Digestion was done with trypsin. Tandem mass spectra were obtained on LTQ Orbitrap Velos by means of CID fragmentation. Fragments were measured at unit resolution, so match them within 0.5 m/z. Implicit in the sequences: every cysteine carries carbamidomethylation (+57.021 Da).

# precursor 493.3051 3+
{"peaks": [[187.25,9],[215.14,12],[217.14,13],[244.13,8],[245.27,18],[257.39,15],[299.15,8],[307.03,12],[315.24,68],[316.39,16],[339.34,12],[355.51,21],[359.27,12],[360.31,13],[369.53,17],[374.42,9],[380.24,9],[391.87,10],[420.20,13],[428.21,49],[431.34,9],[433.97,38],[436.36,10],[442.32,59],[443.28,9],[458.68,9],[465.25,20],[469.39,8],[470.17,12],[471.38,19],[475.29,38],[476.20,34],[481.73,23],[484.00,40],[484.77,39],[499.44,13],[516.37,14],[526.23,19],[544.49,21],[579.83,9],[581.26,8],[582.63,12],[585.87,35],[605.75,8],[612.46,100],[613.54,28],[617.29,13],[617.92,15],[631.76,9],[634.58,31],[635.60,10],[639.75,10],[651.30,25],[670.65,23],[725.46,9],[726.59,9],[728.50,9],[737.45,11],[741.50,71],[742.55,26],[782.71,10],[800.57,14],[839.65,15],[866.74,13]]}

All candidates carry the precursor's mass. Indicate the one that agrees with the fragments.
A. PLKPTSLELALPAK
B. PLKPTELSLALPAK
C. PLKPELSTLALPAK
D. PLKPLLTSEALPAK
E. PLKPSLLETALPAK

The answer is A. Ion types: b and y; matched: 17 for A, 14 for B, 14 for C, 10 for D and 9 for E.

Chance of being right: 0.99
Peak annotations: 315.24 is y3, 339.34 is b3, 369.53 is b7++, 428.21 is y4, 433.97 is b8++, 436.36 is b4, 471.38 is y9++, 499.44 is y5, 582.63 is b11++, 612.46 is y6, 613.54 is y6 isotope, 634.58 is y12++, 737.45 is b7, 741.50 is y7, 742.55 is y7 isotope